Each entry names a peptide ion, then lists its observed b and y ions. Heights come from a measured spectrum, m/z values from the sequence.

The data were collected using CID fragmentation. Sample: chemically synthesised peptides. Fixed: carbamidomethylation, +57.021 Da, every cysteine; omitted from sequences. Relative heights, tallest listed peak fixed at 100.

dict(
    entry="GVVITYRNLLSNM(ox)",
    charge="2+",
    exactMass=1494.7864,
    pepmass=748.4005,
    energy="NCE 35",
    MZ=np.array([256.166, 280.096, 367.128, 369.250, 395.235, 452.256, 470.297, 480.212, 508.798, 513.755, 564.279, 565.340, 593.296, 608.856, 620.821, 633.361, 665.878, 670.356, 707.339, 719.890, 789.462, 863.440, 903.505, 1016.589, 1026.504, 1127.551, 1129.673, 1216.705, 1240.635, 1330.748]),
    intensity=np.array([4.0, 7.0, 33.0, 4.0, 1.0, 1.0, 5.0, 21.0, 2.0, 2.0, 5.0, 7.0, 6.0, 4.0, 10.0, 15.0, 14.0, 9.0, 24.0, 11.0, 19.0, 9.0, 7.0, 43.0, 6.0, 11.0, 100.0, 21.0, 3.0, 8.0]),
    ion=["b3", "y2", "y3", "b4", "b7(2+)", "b8(2+)", "b5", "y4", "b9(2+)", "y8(2+)", "y9(2+)", "b10(2+)", "y5", "b11(2+)", "y10(2+)", "b6", "b12(2+)", "y11(2+)", "y6", "y12(2+)", "b7", "y7", "b8", "b9", "y8", "y9", "b10", "b11", "y10", "b12"]
)

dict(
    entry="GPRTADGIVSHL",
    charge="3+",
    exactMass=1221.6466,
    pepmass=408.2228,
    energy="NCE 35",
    MZ=np.array([228.134, 269.161, 284.676, 299.651, 311.183, 313.187, 328.162, 356.193, 370.701, 384.704, 434.238, 455.261, 483.267, 546.283, 568.345, 598.294, 625.367, 655.316, 768.400]),
    intensity=np.array([15.0, 5.0, 4.0, 6.0, 1.0, 2.0, 2.0, 23.0, 62.0, 52.0, 7.0, 100.0, 3.0, 6.0, 2.0, 8.0, 3.0, 11.0, 5.0]),
    ion=["y4(2+)", "y2", "y5(2+)", "b6(2+)", "b3", "y6(2+)", "b7(2+)", "y3", "y7(2+)", "b8(2+)", "b9(2+)", "y4", "b5", "b11(2+)", "y5", "b6", "y6", "b7", "b8"]
)

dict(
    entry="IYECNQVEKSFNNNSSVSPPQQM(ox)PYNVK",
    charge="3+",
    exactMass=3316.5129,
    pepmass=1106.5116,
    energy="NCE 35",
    MZ=np.array([360.224, 523.287, 560.776, 609.303, 620.340, 652.819, 702.353, 745.869, 767.376, 789.385, 808.329, 813.865, 846.406, 870.886, 895.434, 903.428, 907.398, 914.402, 957.918, 960.449, 1007.452, 1023.493, 1033.984, 1036.440, 1050.968, 1077.500, 1120.546, 1141.547, 1164.535, 1206.068, 1212.050, 1217.598, 1251.567, 1255.603, 1276.080, 1304.630, 1349.597, 1376.653, 1398.636, 1403.699, 1456.669, 1479.655, 1490.731, 1512.679, 1521.190, 1536.677, 1577.763, 1586.211, 1626.722, 1740.765, 1827.797]),
    intensity=np.array([1.0, 1.0, 5.0, 83.0, 26.0, 23.0, 1.0, 2.0, 13.0, 1.0, 3.0, 2.0, 2.0, 5.0, 7.0, 4.0, 8.0, 9.0, 6.0, 8.0, 16.0, 2.0, 21.0, 6.0, 36.0, 6.0, 11.0, 7.0, 4.0, 9.0, 2.0, 100.0, 4.0, 5.0, 9.0, 63.0, 29.0, 2.0, 7.0, 6.0, 4.0, 5.0, 6.0, 3.0, 4.0, 5.0, 6.0, 12.0, 2.0, 3.0, 3.0]),
    ion=["y3", "y4", "y9(2+)", "y10(2+)", "y5", "y11(2+)", "y12(2+)", "y13(2+)", "y6", "y14(2+)", "b6", "b13(2+)", "y15(2+)", "b14(2+)", "y7", "y16(2+)", "b7", "b15(2+)", "b16(2+)", "y17(2+)", "b17(2+)", "y8", "y18(2+)", "b8", "b18(2+)", "y19(2+)", "y9", "y20(2+)", "b9", "y21(2+)", "b21(2+)", "y10", "b10", "y22(2+)", "b22(2+)", "y11", "b23(2+)", "y24(2+)", "b11", "y12", "y25(2+)", "b25(2+)", "y13", "b12", "y26(2+)", "b26(2+)", "y14", "b27(2+)", "b13", "b14", "b15"]
)

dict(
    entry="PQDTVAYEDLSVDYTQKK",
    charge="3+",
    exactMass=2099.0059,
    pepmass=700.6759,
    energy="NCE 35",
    MZ=np.array([226.119, 275.208, 334.192, 341.146, 391.706, 403.266, 441.240, 442.193, 484.756, 504.314, 541.262, 598.812, 612.299, 663.333, 667.377, 744.864, 775.362, 780.383, 782.404, 829.917, 880.441, 881.473, 904.405, 937.955, 968.505, 977.457, 1001.984, 1019.432, 1081.589, 1132.516, 1196.616, 1325.658, 1433.643]),
    intensity=np.array([5.0, 2.0, 6.0, 10.0, 2.0, 2.0, 11.0, 7.0, 9.0, 7.0, 22.0, 5.0, 10.0, 8.0, 15.0, 9.0, 11.0, 75.0, 24.0, 34.0, 25.0, 19.0, 5.0, 100.0, 22.0, 2.0, 15.0, 17.0, 3.0, 3.0, 3.0, 3.0, 3.0]),
    ion=["b2", "y2", "y5(2+)", "b3", "y6(2+)", "y3", "y7(2+)", "b4", "y8(2+)", "y4", "b5", "y10(2+)", "b6", "y11(2+)", "y5", "y12(2+)", "b7", "y13(2+)", "y6", "y14(2+)", "y15(2+)", "y7", "b8", "y16(2+)", "y8", "b17(2+)", "y17(2+)", "b9", "y9", "b10", "y10", "y11", "b13"]
)

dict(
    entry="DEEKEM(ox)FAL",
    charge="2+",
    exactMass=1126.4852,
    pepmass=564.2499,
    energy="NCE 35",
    MZ=np.array([203.139, 245.077, 350.207, 374.119, 463.184, 497.243, 498.703, 502.214, 506.736, 626.285, 631.257, 754.380, 778.292, 883.423, 925.361, 996.398]),
    intensity=np.array([4.0, 9.0, 5.0, 5.0, 14.0, 3.0, 100.0, 3.0, 1.0, 2.0, 2.0, 9.0, 12.0, 15.0, 19.0, 22.0]),
    ion=["y2", "b2", "y3", "b3", "b7(2+)", "y4", "b8(2+)", "b4", "y8(2+)", "y5", "b5", "y6", "b6", "y7", "b7", "b8"]
)

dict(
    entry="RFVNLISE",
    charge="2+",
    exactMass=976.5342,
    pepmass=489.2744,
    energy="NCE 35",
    MZ=np.array([148.060, 235.092, 304.177, 348.177, 372.232, 403.245, 415.748, 461.261, 517.288, 575.304, 630.372, 743.456, 830.488]),
    intensity=np.array([6.0, 64.0, 2.0, 6.0, 11.0, 3.0, 39.0, 4.0, 3.0, 2.0, 14.0, 100.0, 21.0]),
    ion=["y1", "y2", "b2", "y3", "b6(2+)", "b3", "b7(2+)", "y4", "b4", "y5", "b5", "b6", "b7"]
)

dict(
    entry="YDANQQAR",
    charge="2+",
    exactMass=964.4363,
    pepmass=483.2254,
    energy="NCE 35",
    MZ=np.array([175.119, 246.156, 251.640, 279.098, 308.662, 344.180, 350.135, 374.215, 401.694, 464.178, 502.273, 592.236, 616.316, 687.353, 720.295, 791.332, 802.380]),
    intensity=np.array([14.0, 22.0, 3.0, 62.0, 1.0, 12.0, 16.0, 29.0, 3.0, 14.0, 35.0, 11.0, 38.0, 100.0, 5.0, 6.0, 16.0]),
    ion=["y1", "y2", "y4(2+)", "b2", "y5(2+)", "y6(2+)", "b3", "y3", "y7(2+)", "b4", "y4", "b5", "y5", "y6", "b6", "b7", "y7"]
)

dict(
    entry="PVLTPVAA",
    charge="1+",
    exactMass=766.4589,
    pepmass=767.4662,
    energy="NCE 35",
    MZ=np.array([310.213, 357.213, 411.260, 458.261, 508.313, 571.345, 607.381, 670.413, 678.419]),
    intensity=np.array([12.0, 72.0, 74.0, 31.0, 11.0, 19.0, 46.0, 1.0, 100.0]),
    ion=["b3", "y4", "b4", "y5", "b5", "y6", "b6", "y7", "b7"]
)

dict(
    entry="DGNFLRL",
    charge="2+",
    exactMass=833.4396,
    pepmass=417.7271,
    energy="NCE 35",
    MZ=np.array([132.102, 173.056, 287.099, 288.203, 331.703, 352.180, 360.214, 401.287, 434.167, 547.251, 548.355, 662.398, 703.352]),
    intensity=np.array([13.0, 9.0, 29.0, 60.0, 19.0, 24.0, 7.0, 100.0, 31.0, 16.0, 75.0, 14.0, 31.0]),
    ion=["y1", "b2", "b3", "y2", "y5(2+)", "b6(2+)", "y6(2+)", "y3", "b4", "b5", "y4", "y5", "b6"]
)

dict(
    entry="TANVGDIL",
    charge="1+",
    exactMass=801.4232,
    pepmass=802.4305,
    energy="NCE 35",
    MZ=np.array([287.135, 360.213, 386.203, 417.234, 443.225, 516.303, 558.252, 630.346, 671.336, 701.383]),
    intensity=np.array([3.0, 1.0, 12.0, 1.0, 3.0, 12.0, 24.0, 23.0, 100.0, 1.0]),
    ion=["b3", "y3", "b4", "y4", "b5", "y5", "b6", "y6", "b7", "y7"]
)

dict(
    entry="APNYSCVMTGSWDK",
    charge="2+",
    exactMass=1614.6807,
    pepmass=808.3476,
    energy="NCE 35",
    MZ=np.array([262.140, 283.140, 446.203, 448.219, 462.218, 533.235, 535.251, 542.234, 585.750, 592.273, 667.281, 693.266, 724.303, 772.829, 792.334, 824.361, 923.375, 1024.423, 1081.444, 1083.460, 1168.476, 1170.492, 1333.555, 1354.555, 1447.598, 1469.582]),
    intensity=np.array([3.0, 3.0, 12.0, 9.0, 6.0, 12.0, 9.0, 2.0, 2.0, 35.0, 5.0, 48.0, 7.0, 93.0, 17.0, 52.0, 41.0, 9.0, 3.0, 50.0, 4.0, 100.0, 31.0, 3.0, 24.0, 9.0]),
    ion=["y2", "b3", "b4", "y3", "y8(2+)", "b5", "y4", "y9(2+)", "y10(2+)", "y5", "y11(2+)", "b6", "y12(2+)", "y13(2+)", "b7", "y7", "b8", "b9", "b10", "y9", "b11", "y10", "y11", "b12", "y12", "b13"]
)

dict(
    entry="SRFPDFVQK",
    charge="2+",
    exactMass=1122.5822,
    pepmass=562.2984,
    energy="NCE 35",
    MZ=np.array([244.140, 275.171, 374.240, 375.682, 391.209, 425.216, 440.732, 489.246, 518.782, 521.308, 603.289, 636.335, 733.388, 750.357, 849.425, 880.456, 977.484]),
    intensity=np.array([7.0, 12.0, 6.0, 7.0, 5.0, 14.0, 2.0, 5.0, 2.0, 82.0, 100.0, 2.0, 8.0, 32.0, 78.0, 14.0, 49.0]),
    ion=["b2", "y2", "y3", "b6(2+)", "b3", "b7(2+)", "y7(2+)", "b8(2+)", "y8(2+)", "y4", "b5", "y5", "y6", "b6", "b7", "y7", "b8"]
)